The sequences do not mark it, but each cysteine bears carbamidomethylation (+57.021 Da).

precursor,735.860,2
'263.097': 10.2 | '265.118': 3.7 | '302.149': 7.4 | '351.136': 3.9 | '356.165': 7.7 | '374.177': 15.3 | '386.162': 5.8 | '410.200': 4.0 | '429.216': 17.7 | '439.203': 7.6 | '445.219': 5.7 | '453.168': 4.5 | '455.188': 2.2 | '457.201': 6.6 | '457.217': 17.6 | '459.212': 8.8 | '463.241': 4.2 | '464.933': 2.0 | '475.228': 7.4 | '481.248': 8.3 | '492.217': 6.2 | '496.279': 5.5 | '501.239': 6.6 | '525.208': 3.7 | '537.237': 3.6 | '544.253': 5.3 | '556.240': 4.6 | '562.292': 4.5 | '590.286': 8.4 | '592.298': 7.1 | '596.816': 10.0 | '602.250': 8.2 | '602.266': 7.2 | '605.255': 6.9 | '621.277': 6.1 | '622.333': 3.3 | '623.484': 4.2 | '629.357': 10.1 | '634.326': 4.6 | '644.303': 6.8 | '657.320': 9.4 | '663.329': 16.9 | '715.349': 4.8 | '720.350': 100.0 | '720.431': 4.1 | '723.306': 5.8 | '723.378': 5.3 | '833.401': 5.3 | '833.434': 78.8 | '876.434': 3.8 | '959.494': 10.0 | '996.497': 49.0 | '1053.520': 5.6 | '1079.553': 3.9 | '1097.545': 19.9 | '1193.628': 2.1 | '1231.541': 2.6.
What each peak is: y7 = 720.350; y8 = 833.434; y9 = 996.497; y10 = 1097.545; y6 = 663.329; b3 = 374.177; y11-H2O 2+ = 596.816; b3-H2O = 356.165; y5 = 592.298; internal TY = 265.118
Peptide call: EMLTYLGAEQTSK (99%)
Modified residues: none | Formula: C63H103N15O23S | Explained intensity: 51% | Bonds covered: 6 of 12 | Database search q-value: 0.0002 | Measured neutral mass: 1469.705 Da | Order not fixed by the main ion series: E1-L3, E9-K13

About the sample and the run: Source species: Nicotiana benthamiana. Sample details: material: leaf; treatment: TurboID-EYFP-p14 (bait); extract: streptavidin enrichment of biotinylated proteins; dose: 200 µM biotin; time: 40 h post-infiltration plus 6 h biotin; method: timsTOF Pro 2, DDA. Digestion enzyme: trypsin.